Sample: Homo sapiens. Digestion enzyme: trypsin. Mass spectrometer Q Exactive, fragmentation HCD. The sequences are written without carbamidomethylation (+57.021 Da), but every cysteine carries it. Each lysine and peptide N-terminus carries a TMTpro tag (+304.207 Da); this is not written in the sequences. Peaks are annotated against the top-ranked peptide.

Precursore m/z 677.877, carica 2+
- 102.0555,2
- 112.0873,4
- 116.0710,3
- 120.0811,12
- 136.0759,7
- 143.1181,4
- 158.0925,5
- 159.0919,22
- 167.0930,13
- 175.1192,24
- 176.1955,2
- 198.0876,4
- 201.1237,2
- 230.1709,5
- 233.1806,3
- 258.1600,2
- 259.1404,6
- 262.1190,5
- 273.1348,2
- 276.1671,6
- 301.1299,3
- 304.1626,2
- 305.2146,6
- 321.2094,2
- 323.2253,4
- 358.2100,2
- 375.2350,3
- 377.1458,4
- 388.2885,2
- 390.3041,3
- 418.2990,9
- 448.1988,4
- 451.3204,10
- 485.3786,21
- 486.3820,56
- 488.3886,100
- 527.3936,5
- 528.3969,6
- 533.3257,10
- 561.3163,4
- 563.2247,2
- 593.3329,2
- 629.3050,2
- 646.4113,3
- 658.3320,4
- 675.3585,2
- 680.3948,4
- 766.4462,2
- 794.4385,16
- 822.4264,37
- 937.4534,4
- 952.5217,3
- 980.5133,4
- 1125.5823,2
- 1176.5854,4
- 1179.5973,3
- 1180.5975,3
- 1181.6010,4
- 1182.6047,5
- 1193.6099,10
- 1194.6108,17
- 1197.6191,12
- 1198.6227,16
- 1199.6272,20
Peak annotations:
175.1192 → y1
276.1671 → y2
375.2350 → y3
561.3163 → y4
675.3585 → y5
822.4264 → y6
937.4534 → y7
418.2990 → b1
533.3257 → b2
680.3948 → b3
794.4385 → b4
980.5133 → b5
158.0925 → y1-NH3
259.1404 → y2-NH3
358.2100 → y3-NH3
658.3320 → y5-NH3
390.3041 → a1
766.4462 → a4
952.5217 → a5
377.1458 → int DFN
448.1988 → int FNW
563.2247 → int DFNW
112.0873 → imm(R-NH3)
120.0811 → imm(F)
159.0919 → imm(W)
305.2146 → tag ion
ID: LDFNWVTR (confident)
Chemical formula: C57[13C]7H96N14[15N]2O16
Calculated monoisotopic mass: 1353.7366 Da
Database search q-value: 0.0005
From protein: Liprin-beta-1 (PPFIBP1, Q86W92)
Location: 719-726
Organism: Homo sapiens
Measured neutral mass: 1353.739 Da
Order not fixed by the main ion series: none